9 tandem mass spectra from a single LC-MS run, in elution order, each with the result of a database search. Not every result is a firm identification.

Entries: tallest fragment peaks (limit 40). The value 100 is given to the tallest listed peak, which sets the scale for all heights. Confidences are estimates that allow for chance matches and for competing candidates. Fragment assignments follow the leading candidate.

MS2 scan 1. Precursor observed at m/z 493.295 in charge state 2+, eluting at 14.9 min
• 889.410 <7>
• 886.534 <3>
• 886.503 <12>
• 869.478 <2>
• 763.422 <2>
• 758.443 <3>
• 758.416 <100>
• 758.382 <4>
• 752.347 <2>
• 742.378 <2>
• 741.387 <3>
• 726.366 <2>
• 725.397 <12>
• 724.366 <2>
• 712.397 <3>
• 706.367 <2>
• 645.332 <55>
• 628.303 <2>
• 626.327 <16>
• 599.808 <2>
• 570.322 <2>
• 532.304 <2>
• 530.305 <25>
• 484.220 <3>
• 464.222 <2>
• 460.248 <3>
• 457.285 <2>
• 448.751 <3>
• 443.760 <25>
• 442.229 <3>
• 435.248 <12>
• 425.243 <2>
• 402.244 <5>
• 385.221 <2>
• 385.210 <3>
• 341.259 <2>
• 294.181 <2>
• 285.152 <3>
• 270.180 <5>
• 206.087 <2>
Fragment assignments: no assignments
Interpretation: no confident match
Observed mass: 984.575 Da

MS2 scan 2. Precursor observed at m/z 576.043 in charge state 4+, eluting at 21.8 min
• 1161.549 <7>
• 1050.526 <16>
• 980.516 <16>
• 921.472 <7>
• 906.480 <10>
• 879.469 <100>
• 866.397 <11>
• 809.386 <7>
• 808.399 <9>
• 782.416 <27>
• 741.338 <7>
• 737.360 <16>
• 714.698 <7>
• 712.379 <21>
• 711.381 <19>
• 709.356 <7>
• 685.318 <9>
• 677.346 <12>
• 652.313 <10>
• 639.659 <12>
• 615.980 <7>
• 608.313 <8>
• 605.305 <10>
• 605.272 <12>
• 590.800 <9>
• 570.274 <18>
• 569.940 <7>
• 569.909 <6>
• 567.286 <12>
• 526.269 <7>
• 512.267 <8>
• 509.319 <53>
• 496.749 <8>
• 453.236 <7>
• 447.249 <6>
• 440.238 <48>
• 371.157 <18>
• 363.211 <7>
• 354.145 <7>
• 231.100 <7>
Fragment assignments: no assignments
Interpretation: no reliable match
Observed mass: 2300.143 Da

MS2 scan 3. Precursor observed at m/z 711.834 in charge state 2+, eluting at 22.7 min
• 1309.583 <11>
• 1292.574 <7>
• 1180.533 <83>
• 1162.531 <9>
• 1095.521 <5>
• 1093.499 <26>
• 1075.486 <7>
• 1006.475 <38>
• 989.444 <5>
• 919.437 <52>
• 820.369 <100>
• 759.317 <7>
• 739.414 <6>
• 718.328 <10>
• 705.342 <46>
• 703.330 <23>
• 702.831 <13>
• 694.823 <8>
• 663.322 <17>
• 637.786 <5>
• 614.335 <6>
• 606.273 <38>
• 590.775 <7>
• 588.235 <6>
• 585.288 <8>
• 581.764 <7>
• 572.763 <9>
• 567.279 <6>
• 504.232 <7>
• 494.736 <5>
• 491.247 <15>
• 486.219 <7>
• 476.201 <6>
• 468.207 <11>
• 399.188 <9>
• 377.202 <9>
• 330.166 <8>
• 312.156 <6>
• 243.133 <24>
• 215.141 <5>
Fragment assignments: 377.202: y3 +ETK, 491.247: y4 +N, 606.273: y5 +D, 705.342: y6 +V, 820.369: y7 +D, 919.437: y8 +V, 1006.475: y9 +S, 1093.499: y10 +S, 1180.533: y11 +S, 590.775: y11++, 1309.583: y12 +E, 243.133: b2 +LE, 330.166: b3 +S, 504.232: b5 +SS, 718.328: b7 +VD, 989.444: y9-NH3, 494.736: y9-H2O++, 1075.486: y10-H2O, 1162.531: y11-H2O, 581.764: y11-H2O++, 312.156: b3-H2O, 399.188: b4-H2O, 486.219: b5-H2O, 585.288: b6-H2O, 215.141: a2, 702.831: parent-H2O++, 703.330: parent-NH3++
Interpretation: LESSSVDVDNETK
Estimated probability: 75%
Observed mass: 1421.653 Da

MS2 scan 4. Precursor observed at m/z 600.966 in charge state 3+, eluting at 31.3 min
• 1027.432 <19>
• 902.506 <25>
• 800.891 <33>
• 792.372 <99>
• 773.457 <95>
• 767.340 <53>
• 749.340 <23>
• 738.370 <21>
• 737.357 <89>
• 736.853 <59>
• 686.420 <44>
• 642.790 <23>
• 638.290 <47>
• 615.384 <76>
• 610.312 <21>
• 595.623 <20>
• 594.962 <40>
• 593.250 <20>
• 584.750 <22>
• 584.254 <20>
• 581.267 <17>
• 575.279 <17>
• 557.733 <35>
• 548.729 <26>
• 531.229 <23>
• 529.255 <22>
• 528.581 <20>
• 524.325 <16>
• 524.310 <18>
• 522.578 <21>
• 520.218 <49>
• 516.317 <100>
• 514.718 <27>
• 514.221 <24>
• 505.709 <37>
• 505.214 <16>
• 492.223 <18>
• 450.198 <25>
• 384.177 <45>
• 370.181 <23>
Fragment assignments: 524.310: y4, 736.853: y13++, 800.891: y14++ +Q, 581.267: b5, 638.290: b6 +G, 737.357: b7 +V, 792.372: y14-NH3++, 594.962: parent-H2O+++
Interpretation: TVQHDGVVT(-18.01)DNEYLTK
Estimated probability: 20%
Alternatives: TVQHDGVVTD(-18.01)NEYLTK, probability 10%; TVQHDGVVTDNE(-18.01)YLTK, probability 10%
Observed mass: 1799.876 Da

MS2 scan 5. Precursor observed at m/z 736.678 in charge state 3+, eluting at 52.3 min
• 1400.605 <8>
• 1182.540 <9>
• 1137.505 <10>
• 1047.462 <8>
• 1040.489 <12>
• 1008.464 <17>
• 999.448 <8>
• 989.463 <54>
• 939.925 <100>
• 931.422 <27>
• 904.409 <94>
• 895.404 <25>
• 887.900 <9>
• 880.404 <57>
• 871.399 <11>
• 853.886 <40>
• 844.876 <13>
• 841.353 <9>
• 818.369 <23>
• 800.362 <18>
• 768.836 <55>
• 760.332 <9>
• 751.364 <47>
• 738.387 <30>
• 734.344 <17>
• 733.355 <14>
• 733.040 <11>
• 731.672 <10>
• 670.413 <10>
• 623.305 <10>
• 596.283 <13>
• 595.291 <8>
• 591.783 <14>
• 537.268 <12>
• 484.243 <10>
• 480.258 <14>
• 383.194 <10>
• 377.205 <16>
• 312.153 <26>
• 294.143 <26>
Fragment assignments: no assignments
Interpretation: unassigned
Observed mass: 2207.012 Da

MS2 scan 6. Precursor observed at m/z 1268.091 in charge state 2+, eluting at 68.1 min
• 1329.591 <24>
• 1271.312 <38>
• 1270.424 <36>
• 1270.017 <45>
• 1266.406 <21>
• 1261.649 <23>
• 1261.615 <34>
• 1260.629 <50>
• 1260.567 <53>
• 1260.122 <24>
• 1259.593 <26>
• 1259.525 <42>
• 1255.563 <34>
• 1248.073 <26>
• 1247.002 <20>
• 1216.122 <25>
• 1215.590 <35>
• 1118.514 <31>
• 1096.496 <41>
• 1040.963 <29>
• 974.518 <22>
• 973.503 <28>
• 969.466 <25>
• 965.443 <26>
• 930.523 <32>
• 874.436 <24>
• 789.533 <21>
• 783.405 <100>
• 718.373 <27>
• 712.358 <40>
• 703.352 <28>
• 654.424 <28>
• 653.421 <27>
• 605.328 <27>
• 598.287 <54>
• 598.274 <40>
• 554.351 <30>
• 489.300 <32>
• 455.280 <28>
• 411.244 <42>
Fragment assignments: 411.244: y3 +VHR, 1329.591: y10, 455.280: b4, 554.351: b5 +V, 653.421: b6 +V, 930.523: b8 +NY, 654.424: b6 13C
Interpretation: DLILVVNYDC(+57.02)PNHYEDYVHR isolated at M+1
Estimated probability: 80%
Observed mass: 2534.167 Da (M+1 peak)

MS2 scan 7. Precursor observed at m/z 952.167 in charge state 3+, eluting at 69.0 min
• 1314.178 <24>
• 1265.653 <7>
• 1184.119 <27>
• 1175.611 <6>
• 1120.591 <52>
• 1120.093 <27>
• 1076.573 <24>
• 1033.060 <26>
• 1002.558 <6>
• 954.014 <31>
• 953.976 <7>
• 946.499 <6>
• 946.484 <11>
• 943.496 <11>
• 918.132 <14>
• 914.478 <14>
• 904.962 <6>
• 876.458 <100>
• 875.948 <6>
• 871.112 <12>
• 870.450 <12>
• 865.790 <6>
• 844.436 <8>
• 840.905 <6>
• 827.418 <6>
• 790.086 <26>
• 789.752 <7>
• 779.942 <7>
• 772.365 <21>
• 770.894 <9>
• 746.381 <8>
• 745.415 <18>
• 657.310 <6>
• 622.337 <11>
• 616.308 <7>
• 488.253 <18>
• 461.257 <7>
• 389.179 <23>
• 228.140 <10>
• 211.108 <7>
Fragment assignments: 745.415: y6, 1002.558: y8 +EK, 1033.060: y17++, 1076.573: y18++ +S, 1120.093: y19++ +S, 1184.119: y20++ +Q, 1265.653: y21++ +Y, 1314.178: y22++ +P, 876.458: y22+++, 488.253: b4, 616.308: b5 +Q, 1175.611: y20-NH3++, 211.108: b2-NH3, 772.365: b7-H2O, 946.484: parent-NH3+++, 389.179: int PYQ, 1120.591: y19++ 13C
Interpretation: INPYQSSPC(+57.02)HIELILSEKE(+14.02)NVLTR
Estimated probability: 30%
Observed mass: 2853.479 Da

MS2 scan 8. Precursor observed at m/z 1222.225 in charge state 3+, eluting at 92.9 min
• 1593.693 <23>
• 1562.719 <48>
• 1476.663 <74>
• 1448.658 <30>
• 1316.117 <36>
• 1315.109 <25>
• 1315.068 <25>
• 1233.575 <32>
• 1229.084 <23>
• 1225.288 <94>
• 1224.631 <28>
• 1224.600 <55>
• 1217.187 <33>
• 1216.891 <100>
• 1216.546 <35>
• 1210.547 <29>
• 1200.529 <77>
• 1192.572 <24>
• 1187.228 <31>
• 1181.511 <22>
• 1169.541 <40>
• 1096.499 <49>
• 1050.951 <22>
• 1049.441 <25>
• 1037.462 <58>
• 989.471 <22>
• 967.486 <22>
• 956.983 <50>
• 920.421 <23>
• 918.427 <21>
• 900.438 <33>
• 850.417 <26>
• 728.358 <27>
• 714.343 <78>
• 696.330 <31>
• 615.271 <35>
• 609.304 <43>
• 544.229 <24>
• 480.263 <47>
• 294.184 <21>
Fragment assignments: 294.184: y2 +FK, 480.263: y3 +W, 609.304: y4 +E, 1037.462: y8, 1200.529: y9 +Y, 900.438: b17++, 1216.546: parent-NH3+++, 1216.891: parent-NH3+++ 13C
Interpretation: AAQNE(+14.02)AVGFATNHIIM(+15.99)TMGSDFQYENANEWFK
Estimated probability: 20%
Alternatives: AAQNE(+14.02)AVGFATNH(+15.99)IIMTMGSDFQYENANEWFK, probability 5%
Observed mass: 3663.653 Da

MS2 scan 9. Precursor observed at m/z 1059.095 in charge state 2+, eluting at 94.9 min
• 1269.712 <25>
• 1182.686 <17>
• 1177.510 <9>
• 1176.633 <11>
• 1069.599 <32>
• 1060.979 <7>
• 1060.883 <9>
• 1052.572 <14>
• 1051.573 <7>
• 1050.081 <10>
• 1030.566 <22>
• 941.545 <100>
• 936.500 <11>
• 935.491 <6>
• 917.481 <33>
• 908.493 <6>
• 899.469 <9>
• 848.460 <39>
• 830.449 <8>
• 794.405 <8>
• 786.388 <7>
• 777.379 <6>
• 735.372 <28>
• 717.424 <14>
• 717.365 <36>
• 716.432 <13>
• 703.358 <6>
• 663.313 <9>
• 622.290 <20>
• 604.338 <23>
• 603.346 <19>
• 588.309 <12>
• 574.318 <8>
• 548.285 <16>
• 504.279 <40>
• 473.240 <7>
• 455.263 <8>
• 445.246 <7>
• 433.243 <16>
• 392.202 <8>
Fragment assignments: no assignments
Interpretation: no reliable match
Observed mass: 2116.175 Da

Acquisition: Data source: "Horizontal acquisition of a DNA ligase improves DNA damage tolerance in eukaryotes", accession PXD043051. The sample analysed here came from Adineta vaga. Conditions of this sample: material: whole animal soluble protein extract. The proteins had been digested by trypsin. The instrument was timsTOF Pro.